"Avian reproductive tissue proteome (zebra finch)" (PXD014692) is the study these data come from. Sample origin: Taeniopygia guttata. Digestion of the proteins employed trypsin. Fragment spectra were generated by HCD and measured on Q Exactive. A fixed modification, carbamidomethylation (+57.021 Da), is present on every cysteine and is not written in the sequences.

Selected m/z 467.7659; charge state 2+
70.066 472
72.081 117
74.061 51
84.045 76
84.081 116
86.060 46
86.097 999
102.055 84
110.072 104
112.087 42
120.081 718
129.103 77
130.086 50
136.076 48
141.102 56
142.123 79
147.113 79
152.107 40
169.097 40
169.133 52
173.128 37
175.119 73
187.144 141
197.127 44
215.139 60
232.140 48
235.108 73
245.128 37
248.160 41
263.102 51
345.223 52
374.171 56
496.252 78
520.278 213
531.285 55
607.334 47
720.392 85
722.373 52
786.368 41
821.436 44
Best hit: LTSLPFQ[+0.9840]K
Match probability: 0.95
Other contenders: -
Cleavages seen: 4 of 7
Measured neutral mass: 933.517 Da
Residues the ladder does not order: S3-L4, P5-Q7
Explained peaks:
imm. P	70.066
imm. T	74.061
imm. K-17	84.081
imm. L/I	86.097
imm. F	120.081
y1-18	129.103
y1-17	130.086
y1	147.113
a2	187.144
b2-18	197.127
b2	215.139
internal-PF	245.128
internal-PFQ[+0.9840]	374.171
y4	520.278
y6	720.392
y7	821.436